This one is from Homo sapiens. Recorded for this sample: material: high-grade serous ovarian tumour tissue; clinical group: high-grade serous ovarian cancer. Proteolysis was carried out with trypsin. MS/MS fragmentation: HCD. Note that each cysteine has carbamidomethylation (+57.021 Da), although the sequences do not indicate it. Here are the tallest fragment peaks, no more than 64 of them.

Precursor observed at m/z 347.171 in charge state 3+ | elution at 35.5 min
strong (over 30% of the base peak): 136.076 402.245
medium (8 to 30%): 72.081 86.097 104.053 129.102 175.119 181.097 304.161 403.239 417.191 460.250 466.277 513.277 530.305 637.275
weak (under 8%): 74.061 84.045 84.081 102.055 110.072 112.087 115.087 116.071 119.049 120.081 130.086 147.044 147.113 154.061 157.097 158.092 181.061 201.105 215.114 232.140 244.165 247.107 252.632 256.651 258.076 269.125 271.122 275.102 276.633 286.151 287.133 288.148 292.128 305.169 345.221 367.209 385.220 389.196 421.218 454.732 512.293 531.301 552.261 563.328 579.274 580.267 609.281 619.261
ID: MREYGVER
Reliability: 99%
PTMs: none; Calculated mass: 1038.4917 Da; Bond coverage: 7 of 7; Source protein: Evolutionarily conserved signaling intermediate in Toll pathway, mitochondrial (ECSIT, Q9BQ95); Organism: Homo sapiens; Observed mass: 1038.491 Da; Order taken from the database: none
Peak annotations: 72.08 immonium V | 84.05 immonium E-H2O | 102.06 immonium E | 104.05 immonium M | 112.09 immonium R-NH3 | 129.10 int(GV-CO) | 136.08 immonium Y | 157.10 int(GV) | 158.09 y(1)-NH3 | 175.12 y(1) | 271.12 b(2)-NH3 | 286.15 y(2)-H2O | 287.13 y(2)-NH3 | 288.15 b(2) | 304.16 y(2) | 385.22 y(3)-H2O | 389.20 a(3) | 417.19 b(3) | 454.73 y(7)^2 | 460.25 y(4) | 609.28 a(5) | 619.26 b(5)-H2O | 637.28 b(5)